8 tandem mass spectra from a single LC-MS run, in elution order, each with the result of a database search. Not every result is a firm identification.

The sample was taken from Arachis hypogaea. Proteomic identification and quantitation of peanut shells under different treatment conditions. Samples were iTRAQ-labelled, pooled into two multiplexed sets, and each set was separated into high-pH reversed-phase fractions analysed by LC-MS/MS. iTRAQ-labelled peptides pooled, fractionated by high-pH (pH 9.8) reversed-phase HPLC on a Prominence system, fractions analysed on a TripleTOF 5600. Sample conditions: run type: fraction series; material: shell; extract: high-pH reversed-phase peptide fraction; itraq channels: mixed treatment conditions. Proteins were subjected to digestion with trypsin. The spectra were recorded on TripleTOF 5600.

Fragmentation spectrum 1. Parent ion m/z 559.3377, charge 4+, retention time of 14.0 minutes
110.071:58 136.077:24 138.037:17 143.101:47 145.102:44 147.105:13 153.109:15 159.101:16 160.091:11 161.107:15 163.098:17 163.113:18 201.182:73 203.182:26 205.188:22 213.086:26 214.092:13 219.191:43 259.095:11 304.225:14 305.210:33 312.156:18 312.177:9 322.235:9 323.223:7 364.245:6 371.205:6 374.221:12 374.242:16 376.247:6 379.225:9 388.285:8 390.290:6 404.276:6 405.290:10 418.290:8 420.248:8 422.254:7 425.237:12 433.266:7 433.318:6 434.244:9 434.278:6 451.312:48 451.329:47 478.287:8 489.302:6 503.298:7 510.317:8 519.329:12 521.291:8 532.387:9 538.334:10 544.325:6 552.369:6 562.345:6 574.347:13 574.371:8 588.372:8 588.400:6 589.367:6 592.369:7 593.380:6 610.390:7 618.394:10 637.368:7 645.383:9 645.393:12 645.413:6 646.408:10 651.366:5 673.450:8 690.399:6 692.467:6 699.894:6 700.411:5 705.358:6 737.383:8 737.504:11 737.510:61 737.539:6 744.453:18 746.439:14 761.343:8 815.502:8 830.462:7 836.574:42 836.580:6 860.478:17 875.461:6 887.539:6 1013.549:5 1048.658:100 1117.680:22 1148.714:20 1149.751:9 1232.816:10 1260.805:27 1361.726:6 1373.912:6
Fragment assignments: 451.312 [y1 +K(+304.21)] | 588.372 [y2 +H] | 645.393 [y3 +G] | 746.439 [y4 +T] | 544.325 [y7++ +LLN(+0.98)] | 651.366 [y9++ +DV] | 699.894 [y10++ +P] | 737.510 [b1 +(+304.21)-K(+304.21)] | 836.580 [b2 +V] | 1048.658 [b4 +PD] | 574.371 [b5++ +V] | 1260.805 [b6 +L] | 1373.912 [b7 +L] | 1232.816 [a6] | 1117.680 [parent++] | 312.156 [internal VPD] | 425.237 [internal PDVL] | 110.071 [H immonium] | 305.210 [whole tag]
Top candidate: (+304.21)-K(+304.21)VPDVLLN(+0.98)TGHK(+304.21)
Match probability: 0.40
Also possible: (+304.21)-K(+304.21)VPDVLLNTGHK(+304.21) with an M+1 precursor, probability 0.20

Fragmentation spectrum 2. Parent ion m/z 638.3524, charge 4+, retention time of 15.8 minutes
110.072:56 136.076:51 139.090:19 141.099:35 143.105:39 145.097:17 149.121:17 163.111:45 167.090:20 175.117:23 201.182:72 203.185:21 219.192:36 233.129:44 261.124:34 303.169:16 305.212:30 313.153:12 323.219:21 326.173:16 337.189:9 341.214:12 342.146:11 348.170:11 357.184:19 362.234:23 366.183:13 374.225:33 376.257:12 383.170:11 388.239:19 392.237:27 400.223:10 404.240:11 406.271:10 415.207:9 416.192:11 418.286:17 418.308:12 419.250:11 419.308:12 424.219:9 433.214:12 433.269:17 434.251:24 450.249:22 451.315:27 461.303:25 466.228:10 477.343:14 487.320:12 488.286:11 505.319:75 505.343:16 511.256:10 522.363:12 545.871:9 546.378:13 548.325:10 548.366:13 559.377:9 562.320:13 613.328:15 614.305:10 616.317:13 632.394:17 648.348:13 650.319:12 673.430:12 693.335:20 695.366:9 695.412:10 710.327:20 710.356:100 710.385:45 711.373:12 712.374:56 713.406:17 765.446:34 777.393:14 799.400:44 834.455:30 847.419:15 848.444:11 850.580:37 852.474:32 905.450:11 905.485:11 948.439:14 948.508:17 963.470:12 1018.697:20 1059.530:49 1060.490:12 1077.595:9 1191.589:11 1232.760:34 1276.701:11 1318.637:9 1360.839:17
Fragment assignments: 175.117 [y1 +R] | 450.249 [y3 +FQ] | 710.356 [y5 +PY] | 847.419 [y6 +H] | 424.219 [y6++] | 1318.637 [y10] | 418.286 [b1 +(+304.21)-I] | 850.580 [b2 +K(+304.21)] | 1018.697 [b4 +PA] | 559.377 [b5++ +V] | 1232.760 [b6 +N(+0.98)] | 1360.839 [b7 +Q] | 433.214 [y3-NH3] | 693.335 [y5-NH3] | 466.228 [y7-NH3++] | 1060.490 [y8-NH3] | 110.072 [H immonium] | 136.076 [Y immonium] | 305.212 [whole tag]
Top candidate: (+304.21)-IK(+304.21)PAVN(+0.98)QIETHPYFQR
Match probability: 0.90
Matched intensity: 24% | Order not fixed by the main ion series: P3-A4, I8-T10, P12-Y13, F14-Q15

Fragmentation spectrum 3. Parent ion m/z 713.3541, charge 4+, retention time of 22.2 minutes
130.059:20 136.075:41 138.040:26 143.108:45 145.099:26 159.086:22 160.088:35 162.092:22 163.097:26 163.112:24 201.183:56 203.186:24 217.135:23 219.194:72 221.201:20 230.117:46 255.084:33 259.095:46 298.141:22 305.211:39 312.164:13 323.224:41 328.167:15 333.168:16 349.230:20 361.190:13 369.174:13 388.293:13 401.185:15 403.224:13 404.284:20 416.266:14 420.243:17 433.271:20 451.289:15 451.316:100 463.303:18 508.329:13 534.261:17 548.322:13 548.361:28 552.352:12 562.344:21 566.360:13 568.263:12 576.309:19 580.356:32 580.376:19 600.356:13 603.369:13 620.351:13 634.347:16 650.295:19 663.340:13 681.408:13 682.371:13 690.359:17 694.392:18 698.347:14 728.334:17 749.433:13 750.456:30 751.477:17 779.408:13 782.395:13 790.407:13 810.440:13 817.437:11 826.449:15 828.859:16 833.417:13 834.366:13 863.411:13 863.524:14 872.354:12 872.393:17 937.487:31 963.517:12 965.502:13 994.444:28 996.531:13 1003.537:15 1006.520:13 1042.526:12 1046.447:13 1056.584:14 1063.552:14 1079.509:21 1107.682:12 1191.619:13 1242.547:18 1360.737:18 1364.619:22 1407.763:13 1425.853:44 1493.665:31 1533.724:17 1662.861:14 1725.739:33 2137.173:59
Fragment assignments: 451.316 [y1 +K(+304.21)] | 580.356 [y2 +E] | 750.456 [y4 +GI] | 1107.682 [y7 +PFL] | 312.164 [b5+++] | 1364.619 [b9] | 1493.665 [b10 +E] | 828.859 [b11++ +Y] | 872.393 [b12++ +S] | 994.444 [b14++ +PF] | 1079.509 [b16++ +LG] | 562.344 [y2-H2O] | 1725.739 [b12-H2O] | 136.075 [Y immonium] | 305.211 [whole tag]
Top candidate: K(+304.21)DDDRDDEAEYSPFLGIEK(+304.21)
Match probability: 0.85
Matched intensity: 21% | Order not fixed by the main ion series: K1-R5, D6-A9, P13-F14

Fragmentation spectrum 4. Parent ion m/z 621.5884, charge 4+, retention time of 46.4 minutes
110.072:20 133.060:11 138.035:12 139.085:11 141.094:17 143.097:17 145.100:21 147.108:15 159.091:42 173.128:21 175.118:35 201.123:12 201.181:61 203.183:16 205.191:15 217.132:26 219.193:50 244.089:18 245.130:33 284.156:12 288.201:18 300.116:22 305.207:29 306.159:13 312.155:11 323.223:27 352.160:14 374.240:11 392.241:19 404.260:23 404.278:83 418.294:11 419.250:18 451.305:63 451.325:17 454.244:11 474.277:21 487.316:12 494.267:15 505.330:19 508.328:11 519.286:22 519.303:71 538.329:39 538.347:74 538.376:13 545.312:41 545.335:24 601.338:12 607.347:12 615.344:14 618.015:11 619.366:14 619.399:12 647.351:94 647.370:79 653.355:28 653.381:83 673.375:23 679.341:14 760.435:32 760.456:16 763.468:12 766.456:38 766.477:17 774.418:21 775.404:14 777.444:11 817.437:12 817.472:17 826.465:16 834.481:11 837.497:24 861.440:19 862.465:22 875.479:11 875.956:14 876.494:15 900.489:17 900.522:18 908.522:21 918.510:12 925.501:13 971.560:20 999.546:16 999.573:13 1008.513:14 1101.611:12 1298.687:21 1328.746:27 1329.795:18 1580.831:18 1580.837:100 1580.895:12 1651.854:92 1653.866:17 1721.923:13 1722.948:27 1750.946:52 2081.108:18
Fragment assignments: 451.325 [y1 +K(+304.21)] | 538.347 [y2 +S] | 653.381 [y3 +D] | 766.456 [y4 +L] | 837.497 [y5 +A] | 419.250 [y5++] | 908.522 [y6 +A] | 862.465 [y14++] | 404.278 [b1 +(+304.21)-V] | 519.303 [b2 +N(+0.98)] | 647.370 [b3 +Q] | 760.456 [b4 +I] | 817.472 [b5 +G] | 918.510 [b6 +T] | 774.418 [y12-H2O++] | 900.522 [b6-H2O] | 999.573 [b7-H2O] | 1101.611 [b8-NH3] | 619.366 [a3]
Top candidate: (+304.21)-VN(+0.98)QIGTVTESIQAALDSK(+304.21)
Match probability: 0.99
Matched intensity: 26% | Order not fixed by the main ion series: V7-Q12

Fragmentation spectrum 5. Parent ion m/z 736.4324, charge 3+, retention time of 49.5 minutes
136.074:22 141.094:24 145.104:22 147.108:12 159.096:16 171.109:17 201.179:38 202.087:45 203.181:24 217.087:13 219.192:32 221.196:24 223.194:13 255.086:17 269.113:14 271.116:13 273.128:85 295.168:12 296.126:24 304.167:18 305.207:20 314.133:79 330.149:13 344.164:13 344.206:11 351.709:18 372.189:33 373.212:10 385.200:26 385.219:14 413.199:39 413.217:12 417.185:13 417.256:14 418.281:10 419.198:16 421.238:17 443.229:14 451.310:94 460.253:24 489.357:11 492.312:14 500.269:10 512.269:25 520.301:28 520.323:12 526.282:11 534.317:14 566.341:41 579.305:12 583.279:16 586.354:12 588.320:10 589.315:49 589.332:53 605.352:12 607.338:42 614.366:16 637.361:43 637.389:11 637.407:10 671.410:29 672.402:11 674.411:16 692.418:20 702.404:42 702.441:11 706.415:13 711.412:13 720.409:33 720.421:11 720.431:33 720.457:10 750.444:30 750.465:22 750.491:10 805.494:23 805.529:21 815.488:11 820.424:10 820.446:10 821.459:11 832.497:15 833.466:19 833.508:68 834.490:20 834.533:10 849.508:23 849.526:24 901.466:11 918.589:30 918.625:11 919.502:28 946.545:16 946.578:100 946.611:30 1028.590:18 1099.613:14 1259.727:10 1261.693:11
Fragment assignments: 451.310 [y1 +K(+304.21)] | 671.410 [y3 +GY] | 534.317 [b3 +(+304.21)-TGA] | 605.352 [b4 +A] | 706.415 [b5 +T] | 820.446 [b6 +N] | 919.502 [b7 +V] | 136.074 [Y immonium]
Top candidate: (+304.21)-TGAATNVIFGLALGYK(+304.21) with an M+3 precursor
Match probability: 0.25

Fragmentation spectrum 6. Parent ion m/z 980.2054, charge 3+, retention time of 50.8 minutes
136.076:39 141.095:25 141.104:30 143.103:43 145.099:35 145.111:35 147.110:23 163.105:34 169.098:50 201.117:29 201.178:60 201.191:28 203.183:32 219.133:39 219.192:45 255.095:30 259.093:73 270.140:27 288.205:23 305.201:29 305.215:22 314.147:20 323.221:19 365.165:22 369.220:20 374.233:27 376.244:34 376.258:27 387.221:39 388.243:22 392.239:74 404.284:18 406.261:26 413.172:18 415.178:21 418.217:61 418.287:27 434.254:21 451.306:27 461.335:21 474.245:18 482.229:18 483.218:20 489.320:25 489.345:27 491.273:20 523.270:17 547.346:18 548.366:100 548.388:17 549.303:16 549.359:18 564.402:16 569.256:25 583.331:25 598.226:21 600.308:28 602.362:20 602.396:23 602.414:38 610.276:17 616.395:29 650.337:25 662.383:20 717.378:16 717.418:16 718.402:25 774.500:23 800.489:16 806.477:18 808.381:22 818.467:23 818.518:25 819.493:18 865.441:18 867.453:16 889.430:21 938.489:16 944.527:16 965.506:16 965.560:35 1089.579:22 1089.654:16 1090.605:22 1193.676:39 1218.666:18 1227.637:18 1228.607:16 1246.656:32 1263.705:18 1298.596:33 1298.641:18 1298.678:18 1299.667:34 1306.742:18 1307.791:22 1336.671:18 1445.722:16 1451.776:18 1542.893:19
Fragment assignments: 219.133 [y2 +TV] | 387.221 [y4 +PA] | 583.331 [y6 +PV] | 965.506 [y10] | 376.244 [b1 +(+304.21)-A] | 602.414 [b3 +LL] | 965.560 [b6 +SEF] | 1193.676 [b8 +VE] | 1306.742 [b9 +I] | 369.220 [y4-H2O] | 800.489 [b5-H2O] | 461.335 [a2]
Top candidate: (+304.21)-ALLSEFVEIPAENRVPPSTPVPATV with an M+1 precursor
Match probability: 0.35
Also possible: (+304.21)-ALLSEFVEIPAEN(+0.98)RVPPSTPVPATV, probability 0.10

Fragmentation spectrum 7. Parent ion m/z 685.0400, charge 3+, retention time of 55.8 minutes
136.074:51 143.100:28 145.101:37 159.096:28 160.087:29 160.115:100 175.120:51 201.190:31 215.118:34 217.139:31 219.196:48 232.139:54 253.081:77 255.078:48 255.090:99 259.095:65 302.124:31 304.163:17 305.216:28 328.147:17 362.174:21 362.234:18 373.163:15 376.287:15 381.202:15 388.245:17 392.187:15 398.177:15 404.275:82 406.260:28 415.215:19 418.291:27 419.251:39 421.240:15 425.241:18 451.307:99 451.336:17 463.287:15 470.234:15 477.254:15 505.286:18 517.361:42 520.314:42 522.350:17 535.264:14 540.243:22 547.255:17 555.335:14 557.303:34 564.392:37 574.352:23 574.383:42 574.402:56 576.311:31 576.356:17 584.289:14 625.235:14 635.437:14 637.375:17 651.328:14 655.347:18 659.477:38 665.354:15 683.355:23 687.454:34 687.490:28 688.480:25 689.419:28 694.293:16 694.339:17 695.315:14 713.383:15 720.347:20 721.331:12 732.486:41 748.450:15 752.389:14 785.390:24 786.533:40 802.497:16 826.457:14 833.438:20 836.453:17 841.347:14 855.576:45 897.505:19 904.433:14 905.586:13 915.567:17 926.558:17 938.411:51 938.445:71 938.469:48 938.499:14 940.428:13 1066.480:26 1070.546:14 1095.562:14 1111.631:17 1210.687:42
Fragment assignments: 175.120 [y1 +R] | 304.163 [y2 +E] | 547.255 [y5 +GGE] | 938.445 [y8 +PFF] | 1066.480 [y9 +Q] | 683.355 [y12++ +VSI] | 404.275 [b1 +(+304.21)-V] | 517.361 [b2 +L] | 574.383 [b3 +G] | 786.533 [b5 +LV] | 855.576 [b6-H2O] | 376.287 [a1]
Top candidate: (+304.21)-VLGLVSIQPFFGGEER with an M+1 precursor
Match probability: 0.90
Also possible: (+304.21)-VLGLVSIQ(+0.98)PFFGGEER, probability 0.10
Matched intensity: 16% | Order not fixed by the main ion series: S6-I7, P9-F11, G12-E14

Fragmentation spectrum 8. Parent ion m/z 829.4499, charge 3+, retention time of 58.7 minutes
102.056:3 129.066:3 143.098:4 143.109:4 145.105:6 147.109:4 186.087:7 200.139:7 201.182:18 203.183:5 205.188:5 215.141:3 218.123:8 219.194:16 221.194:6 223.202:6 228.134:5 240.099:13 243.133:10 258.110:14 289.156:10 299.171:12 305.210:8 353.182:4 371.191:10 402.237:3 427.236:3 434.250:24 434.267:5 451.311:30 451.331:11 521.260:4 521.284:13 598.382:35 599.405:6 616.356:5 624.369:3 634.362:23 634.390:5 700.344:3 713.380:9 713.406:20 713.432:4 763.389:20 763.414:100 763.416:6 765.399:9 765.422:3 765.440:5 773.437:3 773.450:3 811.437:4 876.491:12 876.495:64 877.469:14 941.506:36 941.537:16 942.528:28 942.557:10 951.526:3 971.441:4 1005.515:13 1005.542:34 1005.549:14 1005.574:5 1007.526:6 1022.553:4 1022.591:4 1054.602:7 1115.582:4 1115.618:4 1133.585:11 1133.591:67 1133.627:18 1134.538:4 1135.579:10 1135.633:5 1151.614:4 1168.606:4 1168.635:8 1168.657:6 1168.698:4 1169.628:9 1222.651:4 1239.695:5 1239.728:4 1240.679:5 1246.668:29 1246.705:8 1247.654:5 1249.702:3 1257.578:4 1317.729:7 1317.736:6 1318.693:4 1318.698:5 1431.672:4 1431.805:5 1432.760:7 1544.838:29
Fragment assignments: 451.311 [y1 +K(+304.21)] | 598.382 [y2 +F] | 713.406 [y3 +D] | 941.537 [y5 +LD] | 1054.602 [y6 +I] | 1168.657 [y7 +N] | 1239.695 [y8 +A] | 434.250 [b1 +(+304.21)-E] | 521.284 [b2 +S] | 634.362 [b3 +L] | 763.414 [b4 +E] | 876.495 [b5 +I] | 1005.542 [b6 +E] | 1133.591 [b7 +Q] | 1246.668 [b8 +L] | 1317.729 [b9 +A] | 1544.838 [b11 +NI] | 1151.614 [y7-NH3] | 1222.651 [y8-NH3] | 616.356 [b3-H2O] | 1115.582 [b7-H2O] | 186.087 [internal AN] | 200.139 [internal NI-CO] | 228.134 [internal NI] | 243.133 [internal LE] | 299.171 [internal LAN] | 353.182 [internal IEQ-H2O] | 371.191 [internal IEQ] | 305.210 [whole tag]
Top candidate: (+304.21)-ESLEIEQLANILDDFK(+304.21) with an M+1 precursor
Match probability: 0.95
Matched intensity: 53% | Order not fixed by the main ion series: L12-D13